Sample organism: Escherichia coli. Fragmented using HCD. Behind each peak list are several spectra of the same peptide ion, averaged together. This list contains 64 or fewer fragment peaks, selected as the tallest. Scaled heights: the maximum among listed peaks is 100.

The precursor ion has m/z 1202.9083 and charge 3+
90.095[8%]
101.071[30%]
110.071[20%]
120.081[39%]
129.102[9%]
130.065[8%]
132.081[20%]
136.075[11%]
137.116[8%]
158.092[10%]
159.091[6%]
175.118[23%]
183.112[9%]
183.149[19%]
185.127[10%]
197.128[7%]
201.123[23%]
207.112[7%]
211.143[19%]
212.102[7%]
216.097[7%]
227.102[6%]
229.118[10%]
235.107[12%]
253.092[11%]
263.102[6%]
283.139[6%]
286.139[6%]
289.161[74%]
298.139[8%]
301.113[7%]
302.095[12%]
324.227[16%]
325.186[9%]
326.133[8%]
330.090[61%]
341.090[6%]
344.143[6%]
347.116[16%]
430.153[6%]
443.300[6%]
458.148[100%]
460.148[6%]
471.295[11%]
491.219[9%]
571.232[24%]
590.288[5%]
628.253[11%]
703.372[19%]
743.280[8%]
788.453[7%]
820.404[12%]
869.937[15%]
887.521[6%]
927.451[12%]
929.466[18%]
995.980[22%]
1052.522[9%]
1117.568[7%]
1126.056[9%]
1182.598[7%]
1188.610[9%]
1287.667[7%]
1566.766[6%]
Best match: C(pyrocam)WQLGDANPILFIHDVGAGGLSNAMPELVSDGGRG (good)
Intensity explained: 61%
Cleavages seen: 7 of 34
Protein match: Phosphoribosylformylglycinamidine synthase (purL, P15254)
Position in protein: 488-522
Taxon: Escherichia coli
Stretches of unproven order: C1-W2, A7-A18, G19-G32, G33-G35
Assigned peaks:
101.07  imm(Q)
110.07  imm(H)
120.08  imm(F)
159.09  imm(W)
183.11  LS-H2O internal
183.15  PI-CO internal
201.12  LS internal
211.14  PI internal
212.10  NP internal
227.10  PE internal
253.09  HD internal
283.14  ANP internal
286.14  LGD internal
289.16  y3
301.11  DAN internal
302.10  a2
324.23  PIL internal
325.19  NPI internal
330.09  b2
430.15  a3
458.15  b3
471.30  PILF internal
571.23  b4
628.25  b5
743.28  b6
995.98  b18++
1566.77  y32-NH3++